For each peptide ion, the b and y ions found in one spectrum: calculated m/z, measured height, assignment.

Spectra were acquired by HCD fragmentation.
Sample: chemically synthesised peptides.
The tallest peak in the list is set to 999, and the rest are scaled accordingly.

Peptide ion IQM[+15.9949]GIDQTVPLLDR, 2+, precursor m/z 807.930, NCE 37
mass:175.119; int:440; id:y1
mass:242.150; int:330; id:b2
mass:290.146; int:180; id:y2
mass:389.185; int:50; id:b3
mass:403.230; int:90; id:y3
mass:446.207; int:80; id:b4
mass:516.314; int:40; id:y4
mass:559.291; int:10; id:b5
mass:613.367; int:999; id:y5
mass:712.435; int:180; id:y6
mass:813.483; int:210; id:y7
mass:941.541; int:300; id:y8
mass:1056.568; int:420; id:y9
mass:1169.652; int:50; id:y10
mass:1226.674; int:240; id:y11
mass:1373.709; int:30; id:y12

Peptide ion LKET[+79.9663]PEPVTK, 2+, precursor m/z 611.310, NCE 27
mass:147.113; int:180; id:y1
mass:242.186; int:240; id:b2
mass:248.160; int:190; id:y2
mass:371.229; int:150; id:b3
mass:444.282; int:360; id:y4
mass:487.733; int:160; id:b8++
mass:552.243; int:270; id:b4
mass:554.768; int:390; id:y9++
mass:670.377; int:999; id:y6
mass:778.338; int:190; id:b6
mass:974.459; int:130; id:b8
mass:980.434; int:320; id:y8

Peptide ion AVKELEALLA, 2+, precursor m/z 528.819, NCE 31
mass:171.113; int:60; id:b2
mass:203.139; int:759; id:y2
mass:299.208; int:40; id:b3
mass:316.223; int:20; id:y3
mass:335.692; int:30; id:b6++
mass:371.211; int:120; id:b7++
mass:427.753; int:50; id:b8++
mass:428.250; int:80; id:b4
mass:541.334; int:90; id:b5
mass:670.377; int:160; id:b6
mass:741.414; int:899; id:b7
mass:854.498; int:999; id:b8
mass:886.524; int:60; id:y8
mass:967.582; int:20; id:b9

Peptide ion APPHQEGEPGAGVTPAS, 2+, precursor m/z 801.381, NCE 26
mass:169.097; int:160; id:b2
mass:177.087; int:20; id:y2
mass:274.140; int:999; id:y3
mass:375.187; int:330; id:y4
mass:403.209; int:20; id:b4
mass:500.728; int:10; id:b10++
mass:531.267; int:40; id:b5
mass:536.246; int:20; id:b11++
mass:564.757; int:90; id:b12++
mass:614.291; int:90; id:b13++
mass:660.310; int:40; id:b6
mass:664.815; int:230; id:b14++
mass:713.341; int:60; id:b15++
mass:717.331; int:20; id:b7
mass:748.860; int:100; id:b16++
mass:756.389; int:200; id:y9
mass:846.374; int:320; id:b8
mass:885.431; int:20; id:y10
mass:943.427; int:10; id:b9
mass:1000.448; int:30; id:b10
mass:1071.495; int:100; id:y12
mass:1128.507; int:50; id:b12
mass:1227.575; int:230; id:b13
mass:1328.623; int:420; id:b14

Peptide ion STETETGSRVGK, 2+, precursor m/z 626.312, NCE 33
mass:147.113; int:180; id:y1
mass:189.087; int:360; id:b2
mass:204.134; int:120; id:y2
mass:303.203; int:60; id:y3
mass:318.130; int:140; id:b3
mass:419.177; int:140; id:b4
mass:467.751; int:270; id:y9++
mass:532.273; int:320; id:y10++
mass:546.336; int:100; id:y5
mass:582.796; int:170; id:y11++
mass:603.357; int:599; id:y6
mass:704.405; int:999; id:y7
mass:833.448; int:639; id:y8
mass:934.495; int:849; id:y9
mass:949.422; int:60; id:b9
mass:1048.491; int:60; id:b10
mass:1063.538; int:410; id:y10

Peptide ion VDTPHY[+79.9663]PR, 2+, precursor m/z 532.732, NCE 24
mass:175.119; int:40; id:y1
mass:215.103; int:130; id:b2
mass:272.172; int:130; id:y2
mass:316.150; int:130; id:b3
mass:326.634; int:220; id:y4++
mass:375.160; int:939; id:y5++
mass:425.684; int:999; id:y6++
mass:483.197; int:260; id:y7++
mass:515.201; int:170; id:y3
mass:550.262; int:60; id:b5
mass:652.260; int:100; id:y4
mass:749.313; int:440; id:y5
mass:793.292; int:60; id:b6
mass:850.361; int:90; id:y6
mass:965.388; int:60; id:y7